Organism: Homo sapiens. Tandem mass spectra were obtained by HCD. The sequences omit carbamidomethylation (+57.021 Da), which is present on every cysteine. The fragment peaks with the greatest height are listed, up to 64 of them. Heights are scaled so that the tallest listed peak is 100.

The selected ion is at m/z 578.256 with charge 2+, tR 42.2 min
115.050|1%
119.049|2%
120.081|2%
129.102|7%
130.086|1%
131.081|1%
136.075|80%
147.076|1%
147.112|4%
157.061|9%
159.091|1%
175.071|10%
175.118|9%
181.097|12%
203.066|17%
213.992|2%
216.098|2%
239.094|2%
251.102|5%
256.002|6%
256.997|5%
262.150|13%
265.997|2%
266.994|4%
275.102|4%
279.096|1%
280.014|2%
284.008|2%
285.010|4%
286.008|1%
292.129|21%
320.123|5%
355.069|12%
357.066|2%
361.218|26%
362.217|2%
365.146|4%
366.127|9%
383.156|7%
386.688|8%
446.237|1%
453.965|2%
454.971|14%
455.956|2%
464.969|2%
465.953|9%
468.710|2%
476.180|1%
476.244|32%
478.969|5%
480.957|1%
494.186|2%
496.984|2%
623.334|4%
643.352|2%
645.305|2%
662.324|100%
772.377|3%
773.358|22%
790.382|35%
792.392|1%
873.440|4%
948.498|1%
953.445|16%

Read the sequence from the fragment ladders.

Precursor record: m/z 578.256 | charge 2+ | neutral mass 1154.497 Da.

In the y series, reading runs from the C-terminus and begins at water plus a proton (19.018):
y1 175.118: +156.100 = R
y2 262.150: +87.032 = S
y3 361.218: +99.068 = V
y4 476.244: +115.026 = D
y5 662.324: +186.080 = W
y6 790.382: +128.058 = Q
y7 953.445: +163.063 = Y
Last y -> MH+ (whole peptide): 202.06 = a gap that fits A + M, or D + S (order open)

Take a proton (1.007) as the start and read the b series from the N-terminus:
b2 203.066: +202.059 = a gap that fits A + M, or D + S (order open)
b3 366.127: +163.061 = Y
b4 494.186: +128.059 = Q

What the steps support is [202.059]YQWDVSR; they leave the rest open.

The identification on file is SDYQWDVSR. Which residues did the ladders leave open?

202.059 = SD (calculated 202.059)
The whole peptide comes to 1154.499 Da, against 1154.497 measured.

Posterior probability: 0.99
Identified fragments: [(662.324, "y5"), (136.075, "Imm-Y"), (790.382, "y6"), (476.244, "y4"), (361.218, "y3"), (773.358, "y6-NH3"), (292.129, "int. YQ"), (203.066, "b2"), (953.445, "y7"), (262.150, "y2"), (175.071, "a2"), (175.118, "y1"), (366.127, "b3"), (386.688, "y6-H2O++"), (251.102, "int. DY-CO"), (772.377, "y6-H2O"), (468.710, "y7-NH3++"), (494.186, "b4"), (159.091, "Imm-W"), (279.096, "int. DY"), (476.180, "b4-H2O")]